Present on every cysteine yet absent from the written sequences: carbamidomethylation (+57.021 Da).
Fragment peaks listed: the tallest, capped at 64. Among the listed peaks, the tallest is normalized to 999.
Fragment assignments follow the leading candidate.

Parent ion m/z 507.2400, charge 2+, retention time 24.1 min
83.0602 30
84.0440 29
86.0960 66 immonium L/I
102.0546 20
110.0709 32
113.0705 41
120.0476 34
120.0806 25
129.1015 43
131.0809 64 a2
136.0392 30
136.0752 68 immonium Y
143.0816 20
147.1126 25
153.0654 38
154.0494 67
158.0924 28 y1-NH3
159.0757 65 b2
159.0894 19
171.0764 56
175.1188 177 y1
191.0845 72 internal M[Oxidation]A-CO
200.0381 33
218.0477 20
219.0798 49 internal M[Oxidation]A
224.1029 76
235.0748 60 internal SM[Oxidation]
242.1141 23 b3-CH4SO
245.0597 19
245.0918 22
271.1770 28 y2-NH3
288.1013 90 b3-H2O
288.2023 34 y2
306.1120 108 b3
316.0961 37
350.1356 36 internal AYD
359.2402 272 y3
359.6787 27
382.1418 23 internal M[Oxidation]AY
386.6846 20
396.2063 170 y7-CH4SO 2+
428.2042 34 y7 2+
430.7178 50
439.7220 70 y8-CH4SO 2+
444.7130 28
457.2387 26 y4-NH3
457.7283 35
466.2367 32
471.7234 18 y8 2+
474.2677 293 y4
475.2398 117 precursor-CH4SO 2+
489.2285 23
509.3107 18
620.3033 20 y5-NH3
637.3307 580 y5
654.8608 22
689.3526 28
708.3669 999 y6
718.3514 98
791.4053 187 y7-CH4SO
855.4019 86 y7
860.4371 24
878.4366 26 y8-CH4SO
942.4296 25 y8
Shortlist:
- ASM[Oxidation]AYDALR, 99%
Calculated monoisotopic mass: 1012.4648 Da | Precursor mass error: +0.7 ppm | Bonds covered: 8 of 8 | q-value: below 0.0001 | Taxon: Toxoplasma gondii | Order taken from the database: none

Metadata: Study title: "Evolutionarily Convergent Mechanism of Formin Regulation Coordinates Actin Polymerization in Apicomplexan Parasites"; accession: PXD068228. The sample was taken from Toxoplasma gondii ME49. Conditions of this sample: strain: ME49; extract: in-gel tryptic digest. The peptides come from proteins digested with trypsin. The spectra were recorded on Orbitrap Eclipse.